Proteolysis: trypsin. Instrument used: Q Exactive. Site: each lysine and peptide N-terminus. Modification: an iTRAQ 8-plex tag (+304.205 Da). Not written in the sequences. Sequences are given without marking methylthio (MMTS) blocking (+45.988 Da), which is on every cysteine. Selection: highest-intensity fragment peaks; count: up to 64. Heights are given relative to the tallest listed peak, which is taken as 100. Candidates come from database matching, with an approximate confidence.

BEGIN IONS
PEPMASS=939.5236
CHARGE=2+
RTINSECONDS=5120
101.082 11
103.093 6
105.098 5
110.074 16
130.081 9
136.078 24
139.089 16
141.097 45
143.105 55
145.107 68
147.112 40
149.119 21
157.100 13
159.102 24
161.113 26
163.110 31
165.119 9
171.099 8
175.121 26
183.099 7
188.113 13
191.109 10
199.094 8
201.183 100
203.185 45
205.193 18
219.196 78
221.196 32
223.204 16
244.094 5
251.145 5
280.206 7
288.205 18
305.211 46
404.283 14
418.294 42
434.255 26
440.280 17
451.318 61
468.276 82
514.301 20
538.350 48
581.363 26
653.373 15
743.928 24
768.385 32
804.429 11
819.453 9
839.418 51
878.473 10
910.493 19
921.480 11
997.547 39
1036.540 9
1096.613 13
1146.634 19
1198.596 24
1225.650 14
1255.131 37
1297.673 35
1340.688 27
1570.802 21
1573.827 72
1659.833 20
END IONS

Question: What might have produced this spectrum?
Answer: YLSSLEVEDSK
Assignment confidence: confident, 99%

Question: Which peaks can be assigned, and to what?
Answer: [(136.078, "immonium Y"), (305.211, "whole tag"), (440.280, "a(1)"), (451.318, "y(1)"), (468.276, "b(1)"), (538.350, "y(2)"), (581.363, "b(2)"), (653.373, "y(3)"), (997.547, "b(6)"), (1096.613, "b(7)"), (1225.650, "b(8)"), (1297.673, "y(9)"), (1340.688, "b(9)")]